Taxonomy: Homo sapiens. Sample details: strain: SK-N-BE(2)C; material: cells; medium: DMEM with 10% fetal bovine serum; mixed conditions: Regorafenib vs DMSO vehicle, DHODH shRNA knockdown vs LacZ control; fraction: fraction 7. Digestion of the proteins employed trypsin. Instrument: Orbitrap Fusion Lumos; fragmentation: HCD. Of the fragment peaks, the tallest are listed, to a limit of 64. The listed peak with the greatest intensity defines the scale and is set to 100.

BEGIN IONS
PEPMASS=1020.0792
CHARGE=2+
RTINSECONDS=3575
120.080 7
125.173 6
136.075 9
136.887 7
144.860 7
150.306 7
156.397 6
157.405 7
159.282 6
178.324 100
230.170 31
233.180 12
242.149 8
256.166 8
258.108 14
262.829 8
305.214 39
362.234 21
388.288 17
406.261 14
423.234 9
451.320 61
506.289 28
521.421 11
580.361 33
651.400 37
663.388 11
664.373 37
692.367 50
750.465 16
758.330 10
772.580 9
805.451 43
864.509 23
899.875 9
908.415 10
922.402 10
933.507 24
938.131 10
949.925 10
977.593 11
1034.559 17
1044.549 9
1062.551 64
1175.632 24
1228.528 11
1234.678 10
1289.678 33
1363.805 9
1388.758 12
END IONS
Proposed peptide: (tmtpro)-GGSWIQEINVAEK(tmtpro)
Confidence: 90%
Mods: a TMTpro tag on the N-terminus and a TMTpro tag on K13
Elemental formula: C79[13C]14H149N19[15N]4O27
Monoisotopic mass: 2038.1344 Da
Intensity explained: 61%
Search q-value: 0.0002
Source protein: DNA-dependent protein kinase catalytic subunit (PRKDC, P78527)
Residues: 4024-4036
Measured neutral mass: 2038.144 Da
Order not shown by the fragments: G2-S3
Labelled peaks:
1062.551 b7
451.320 y1
692.367 b4
805.451 b5
305.214 cleaved tag
664.373 a4
651.400 y3
580.361 y2
1289.678 b9
506.289 b3
933.507 b6
1175.632 b8
864.509 y5
362.234 b1
1034.559 a7
750.465 y4
258.108 int. QE
1388.758 b10
977.593 y6
1044.549 b7-18
242.149 int. IQ